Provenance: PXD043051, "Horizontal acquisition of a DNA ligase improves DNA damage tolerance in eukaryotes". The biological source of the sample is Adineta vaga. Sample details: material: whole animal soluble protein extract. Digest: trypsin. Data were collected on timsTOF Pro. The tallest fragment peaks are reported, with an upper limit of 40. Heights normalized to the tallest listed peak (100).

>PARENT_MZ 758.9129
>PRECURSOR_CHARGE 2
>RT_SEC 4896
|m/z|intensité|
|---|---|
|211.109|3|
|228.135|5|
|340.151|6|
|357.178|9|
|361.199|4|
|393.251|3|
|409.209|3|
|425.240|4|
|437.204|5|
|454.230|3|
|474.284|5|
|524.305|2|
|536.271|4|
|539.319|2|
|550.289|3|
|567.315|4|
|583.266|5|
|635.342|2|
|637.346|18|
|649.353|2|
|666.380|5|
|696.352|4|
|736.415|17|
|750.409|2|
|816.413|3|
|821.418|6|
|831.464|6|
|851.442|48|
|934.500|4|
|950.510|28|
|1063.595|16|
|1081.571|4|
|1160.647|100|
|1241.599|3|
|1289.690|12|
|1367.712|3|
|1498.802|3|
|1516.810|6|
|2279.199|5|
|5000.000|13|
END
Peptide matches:
#1 LNEPLVDVYLWR: 0.99
Calculated mass: 1515.8086 Da
Share of listed intensity explained: 81%
Bond coverage: 9 of 11
Precursor neutral mass: 1515.811 Da
Ions assigned: 361.20 -> y2, 474.28 -> y3, 637.35 -> y4, 736.42 -> y5, 851.44 -> y6, 950.51 -> y7, 1063.60 -> y8, 1160.65 -> y9, 1289.69 -> y10, 228.14 -> b2, 357.18 -> b3, 454.23 -> b4, 567.32 -> b5, 666.38 -> b6, 211.11 -> b2-NH3, 340.15 -> b3-NH3, 437.20 -> b4-NH3, 550.29 -> b5-NH3, 649.35 -> b6-NH3, 539.32 -> a5, 1516.81 -> precursor, 425.24 -> int PLVD, 524.31 -> int PLVDV